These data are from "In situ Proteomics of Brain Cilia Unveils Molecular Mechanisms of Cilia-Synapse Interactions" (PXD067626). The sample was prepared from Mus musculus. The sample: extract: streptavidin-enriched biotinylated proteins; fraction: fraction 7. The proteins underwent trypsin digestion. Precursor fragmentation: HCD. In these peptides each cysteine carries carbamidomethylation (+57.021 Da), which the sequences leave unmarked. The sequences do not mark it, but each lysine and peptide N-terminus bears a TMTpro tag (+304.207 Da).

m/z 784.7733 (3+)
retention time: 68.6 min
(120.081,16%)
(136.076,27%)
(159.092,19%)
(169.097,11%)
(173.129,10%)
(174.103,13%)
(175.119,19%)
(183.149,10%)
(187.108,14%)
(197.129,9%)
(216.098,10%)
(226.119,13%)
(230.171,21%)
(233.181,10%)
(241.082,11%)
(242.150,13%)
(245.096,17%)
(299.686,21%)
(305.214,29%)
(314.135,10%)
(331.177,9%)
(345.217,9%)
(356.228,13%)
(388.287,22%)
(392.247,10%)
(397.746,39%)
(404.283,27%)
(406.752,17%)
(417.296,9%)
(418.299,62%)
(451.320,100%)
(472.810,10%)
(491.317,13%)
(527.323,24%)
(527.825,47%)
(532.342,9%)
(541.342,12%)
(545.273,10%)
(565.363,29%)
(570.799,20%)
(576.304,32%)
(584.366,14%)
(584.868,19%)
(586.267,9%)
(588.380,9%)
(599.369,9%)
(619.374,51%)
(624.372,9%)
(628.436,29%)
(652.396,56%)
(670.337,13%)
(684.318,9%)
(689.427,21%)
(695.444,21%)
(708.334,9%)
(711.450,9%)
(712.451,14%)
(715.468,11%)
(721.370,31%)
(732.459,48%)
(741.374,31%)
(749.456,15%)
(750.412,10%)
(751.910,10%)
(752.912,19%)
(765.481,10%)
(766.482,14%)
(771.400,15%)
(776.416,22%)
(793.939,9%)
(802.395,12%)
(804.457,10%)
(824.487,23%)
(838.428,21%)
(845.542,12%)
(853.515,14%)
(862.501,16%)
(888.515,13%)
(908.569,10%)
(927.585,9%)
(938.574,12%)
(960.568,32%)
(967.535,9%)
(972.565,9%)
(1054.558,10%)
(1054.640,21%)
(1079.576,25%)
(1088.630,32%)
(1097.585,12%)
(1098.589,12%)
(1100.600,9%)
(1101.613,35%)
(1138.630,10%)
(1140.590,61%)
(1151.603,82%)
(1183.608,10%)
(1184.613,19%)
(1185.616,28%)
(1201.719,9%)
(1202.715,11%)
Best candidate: SVQLLDQIPSYDTHK
Match probability: 99%
Explained intensity: 28%
Protein match: Tuberin (Tsc2, Q61037)
Position in protein: 1531-1545
Protein's organism: Mus musculus
Fragment assignments: 451.32 = y1, 588.38 = y2, 689.43 = y3, 345.22 = y3(2+), 804.46 = y4, 1054.56 = y6, 1151.60 = y7, 576.30 = y7(2+), 392.25 = b1, 491.32 = b2, 619.37 = b3, 732.46 = b4, 845.54 = b5, 960.57 = b6, 1088.63 = b7, 1201.72 = b8, 136.08 = imm(Y), 305.21 = intact tag, 1202.72 = b8 13C
Probable second peptide in the scan: VHGLTLQISEDSLSNK/3 at m/z 783.78, with 541.34 = b2, 565.36 = y2, 652.40 = y3, 711.45 = b4, 765.48 = y4, 967.54 = y6, 1183.61 = y8